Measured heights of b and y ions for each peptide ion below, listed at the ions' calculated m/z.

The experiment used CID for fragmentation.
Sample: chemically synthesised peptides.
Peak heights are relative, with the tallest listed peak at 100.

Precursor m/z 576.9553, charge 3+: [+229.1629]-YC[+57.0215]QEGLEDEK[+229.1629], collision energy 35
- mz[375.198]=11 [y4(2+)]
- mz[376.276]=64 [y1]
- mz[431.740]=9 [y5(2+)]
- mz[460.250]=2 [y6(2+)]
- mz[505.318]=42 [y2]
- mz[524.772]=8 [y7(2+)]
- mz[553.264]=19 [b2]
- mz[588.801]=4 [y8(2+)]
- mz[620.345]=100 [y3]
- mz[668.816]=15 [y9(2+)]
- mz[681.323]=9 [b3]
- mz[749.388]=77 [y4]
- mz[810.365]=15 [b4]
- mz[862.472]=6 [y5]
- mz[867.387]=6 [b5]
- mz[919.493]=15 [y6]
- mz[980.471]=6 [b6]
- mz[1048.536]=2 [y7]

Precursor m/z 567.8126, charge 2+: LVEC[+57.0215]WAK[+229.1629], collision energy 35
- mz[213.160]=12 [b2]
- mz[342.202]=9 [b3]
- mz[376.276]=88 [y1]
- mz[397.215]=15 [y4(2+)]
- mz[447.313]=100 [y2]
- mz[461.736]=32 [y5(2+)]
- mz[502.233]=49 [b4]
- mz[511.271]=10 [y6(2+)]
- mz[633.392]=53 [y3]
- mz[688.312]=32 [b5]
- mz[759.349]=27 [b6]
- mz[793.423]=37 [y4]
- mz[922.465]=21 [y5]

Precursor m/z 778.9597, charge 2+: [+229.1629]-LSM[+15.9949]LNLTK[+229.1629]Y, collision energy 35
- mz[343.254]=25 [b1]
- mz[377.239]=2 [y4(2+)]
- mz[430.286]=17 [b2]
- mz[539.339]=29 [y2]
- mz[564.320]=4 [y7(2+)]
- mz[577.322]=12 [b3]
- mz[640.387]=35 [y3]
- mz[688.423]=100 [b8(2+)]
- mz[690.406]=13 [b4]
- mz[753.471]=19 [y4]
- mz[804.449]=10 [b5]
- mz[867.514]=38 [y5]
- mz[917.533]=16 [b6]
- mz[980.598]=20 [y6]
- mz[1018.580]=14 [b7]
- mz[1127.633]=9 [y7]
- mz[1214.665]=34 [y8]

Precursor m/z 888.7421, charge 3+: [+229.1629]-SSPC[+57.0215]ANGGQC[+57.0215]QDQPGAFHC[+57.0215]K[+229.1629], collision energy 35
- mz[317.202]=3 [b1]
- mz[337.186]=14 [y3(2+)]
- mz[376.276]=17 [y1]
- mz[404.234]=12 [b2]
- mz[410.720]=11 [y4(2+)]
- mz[446.239]=2 [y5(2+)]
- mz[474.750]=7 [y6(2+)]
- mz[501.287]=1 [b3]
- mz[523.276]=51 [y7(2+)]
- mz[536.306]=51 [y2]
- mz[587.305]=9 [y8(2+)]
- mz[644.819]=3 [y9(2+)]
- mz[661.318]=15 [b4]
- mz[673.365]=45 [y3]
- mz[708.848]=3 [y10(2+)]
- mz[732.355]=19 [b5]
- mz[788.864]=9 [y11(2+)]
- mz[820.434]=33 [y4]
- mz[846.398]=35 [b6]
- mz[852.893]=8 [y12(2+)]
- mz[891.471]=1 [y5]
- mz[903.419]=10 [b7]
- mz[909.914]=8 [y14(2+)]
- mz[948.492]=18 [y6]
- mz[960.441]=15 [b8]
- mz[966.936]=2 [y15(2+)]
- mz[1002.454]=6 [y16(2+)]
- mz[1045.545]=100 [y7]
- mz[1064.960]=14 [b18(2+)]
- mz[1082.470]=1 [y17(2+)]
- mz[1088.499]=33 [b9]
- mz[1130.996]=19 [y18(2+)]
- mz[1144.975]=6 [b19(2+)]
- mz[1173.604]=3 [y8]
- mz[1174.512]=10 [y19(2+)]
- mz[1248.530]=8 [b10]
- mz[1288.631]=7 [y9]
- mz[1376.589]=6 [b11]
- mz[1416.689]=1 [y10]
- mz[1491.615]=48 [b12]
- mz[1576.720]=1 [y11]
- mz[1619.674]=25 [b13]
- mz[1773.748]=1 [b15]
- mz[1844.785]=2 [b16]

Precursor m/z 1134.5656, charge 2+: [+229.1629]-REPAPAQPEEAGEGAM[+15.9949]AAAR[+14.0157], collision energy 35
- mz[386.271]=22 [b1]
- mz[402.246]=5 [y4]
- mz[515.314]=34 [b2]
- mz[549.281]=4 [y5]
- mz[596.767]=3 [y12(2+)]
- mz[612.367]=2 [b3]
- mz[667.849]=3 [b10(2+)]
- mz[677.340]=48 [y7]
- mz[683.404]=29 [b4]
- mz[703.367]=5 [b11(2+)]
- mz[709.322]=1 [y14(2+)]
- mz[796.399]=15 [b13(2+)]
- mz[806.383]=3 [y8]
- mz[824.910]=4 [b14(2+)]
- mz[851.494]=25 [b6]
- mz[860.429]=9 [b15(2+)]
- mz[863.404]=4 [y9]
- mz[933.946]=4 [b16(2+)]
- mz[934.441]=45 [y10]
- mz[941.934]=2 [y19(2+)]
- mz[969.465]=13 [b17(2+)]
- mz[979.552]=53 [b7]
- mz[1004.983]=22 [b18(2+)]
- mz[1040.502]=26 [b19(2+)]
- mz[1063.484]=49 [y11]
- mz[1076.605]=17 [b8]
- mz[1205.648]=71 [b9]
- mz[1289.579]=13 [y13]
- mz[1334.690]=98 [b10]
- mz[1405.727]=16 [b11]
- mz[1417.638]=5 [y14]
- mz[1462.749]=8 [b12]
- mz[1488.675]=2 [y15]
- mz[1585.728]=13 [y16]
- mz[1591.791]=100 [b13]
- mz[1648.813]=6 [b14]
- mz[1656.765]=2 [y17]
- mz[1719.850]=9 [b15]
- mz[1753.817]=32 [y18]
- mz[1866.885]=6 [b16]
- mz[1882.860]=5 [y19]